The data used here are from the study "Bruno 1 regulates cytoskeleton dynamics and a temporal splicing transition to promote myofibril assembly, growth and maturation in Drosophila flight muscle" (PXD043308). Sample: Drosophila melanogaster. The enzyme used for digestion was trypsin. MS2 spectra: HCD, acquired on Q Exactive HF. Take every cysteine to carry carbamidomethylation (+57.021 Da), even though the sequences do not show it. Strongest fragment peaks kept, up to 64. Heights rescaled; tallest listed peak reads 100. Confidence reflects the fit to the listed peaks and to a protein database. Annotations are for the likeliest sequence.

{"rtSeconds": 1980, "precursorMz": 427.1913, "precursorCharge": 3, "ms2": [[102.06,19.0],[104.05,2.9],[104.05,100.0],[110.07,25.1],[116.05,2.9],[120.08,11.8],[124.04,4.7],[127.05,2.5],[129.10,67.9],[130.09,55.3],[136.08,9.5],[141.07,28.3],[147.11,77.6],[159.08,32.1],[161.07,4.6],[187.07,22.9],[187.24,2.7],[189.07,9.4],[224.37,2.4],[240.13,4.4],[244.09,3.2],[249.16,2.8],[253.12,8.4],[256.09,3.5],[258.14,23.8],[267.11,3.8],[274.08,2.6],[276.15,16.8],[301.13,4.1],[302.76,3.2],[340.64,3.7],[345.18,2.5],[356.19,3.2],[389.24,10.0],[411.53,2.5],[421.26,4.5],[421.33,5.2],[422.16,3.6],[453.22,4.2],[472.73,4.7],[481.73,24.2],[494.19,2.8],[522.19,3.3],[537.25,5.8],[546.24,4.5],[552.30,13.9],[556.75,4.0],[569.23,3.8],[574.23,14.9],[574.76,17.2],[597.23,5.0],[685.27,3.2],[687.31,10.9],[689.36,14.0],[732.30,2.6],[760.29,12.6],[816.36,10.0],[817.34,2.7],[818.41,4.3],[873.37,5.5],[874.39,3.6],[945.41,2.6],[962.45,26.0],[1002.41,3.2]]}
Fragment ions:
147.11	y1 +K
276.15	y2 +E
389.24	y3 +I
552.30	y4 +Y
689.36	y5 +H
345.18	y5(2+)
818.41	y6 +E
453.22	y7(2+) +S
962.45	y8 +G
481.73	y8(2+)
574.76	y10(2+) +GE
189.07	b2 +MG
129.10	y1-18
130.09	y1-17
258.14	y2-18
472.73	y8-18(2+)
537.25	y9-18(2+)
161.07	a2
159.08	int(GE-28)
187.07	int(GE)
244.09	int(GEG)
267.11	int(EH)
301.13	int(HY)
102.06	Imm-E
104.05	Imm-M
110.07	Imm-H
136.08	Imm-Y
Proposed sequence: MGEGSEHYIEK [99%]
Modifications: none | Molecular formula: C54H82N14O20S | Monoisotopic mass: 1278.5551 Da | Precursor mass error: -2.3 ppm | Matched intensity: 75% | Backbone bonds with an ion: 10 of 10 | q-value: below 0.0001 | Observed mass: 1278.552 Da